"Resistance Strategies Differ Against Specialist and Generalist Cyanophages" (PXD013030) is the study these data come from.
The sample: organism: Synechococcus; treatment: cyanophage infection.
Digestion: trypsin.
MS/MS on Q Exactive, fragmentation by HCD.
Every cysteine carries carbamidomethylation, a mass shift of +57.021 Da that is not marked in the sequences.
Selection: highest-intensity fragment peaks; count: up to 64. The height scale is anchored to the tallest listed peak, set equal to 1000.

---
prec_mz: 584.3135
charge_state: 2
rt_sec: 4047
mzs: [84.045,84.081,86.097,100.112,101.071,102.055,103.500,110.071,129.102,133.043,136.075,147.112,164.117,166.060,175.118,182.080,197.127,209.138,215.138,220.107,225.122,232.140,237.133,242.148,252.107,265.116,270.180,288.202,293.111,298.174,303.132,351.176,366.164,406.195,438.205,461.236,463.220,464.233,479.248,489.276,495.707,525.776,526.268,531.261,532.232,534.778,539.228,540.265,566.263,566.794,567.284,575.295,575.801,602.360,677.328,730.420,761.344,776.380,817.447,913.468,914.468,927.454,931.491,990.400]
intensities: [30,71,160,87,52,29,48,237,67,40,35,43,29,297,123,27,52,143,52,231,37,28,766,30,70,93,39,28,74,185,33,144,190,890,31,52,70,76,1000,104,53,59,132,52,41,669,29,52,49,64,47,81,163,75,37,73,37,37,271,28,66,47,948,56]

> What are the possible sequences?
VHNSQISNLR (99%)

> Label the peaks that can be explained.
84.045 → immonium Q-NH3
86.097 → immonium L/I
101.071 → immonium Q
110.071 → immonium H
175.118 → y1
209.138 → a2
237.133 → b2
242.148 → internal QI
252.107 → internal HN
288.202 → y2
351.176 → b3
438.205 → b4
489.276 → y4
525.776 → y9-H2O^2
526.268 → y9-NH3^2
534.778 → y9^2
566.263 → b5
575.801 → p-NH3^2
602.360 → y5
730.420 → y6
817.447 → y7
914.468 → y8-NH3
931.491 → y8

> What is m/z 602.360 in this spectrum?
The ion at m/z 602.360 is y5, corresponding to the last 5 residues (ISNLR), charge 1+.

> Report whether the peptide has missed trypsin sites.
No, none.

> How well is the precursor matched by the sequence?
Against the calculated m/z of 584.3151, the error is -2.7 ppm.

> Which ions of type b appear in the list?
b2, b3, b4 and b5.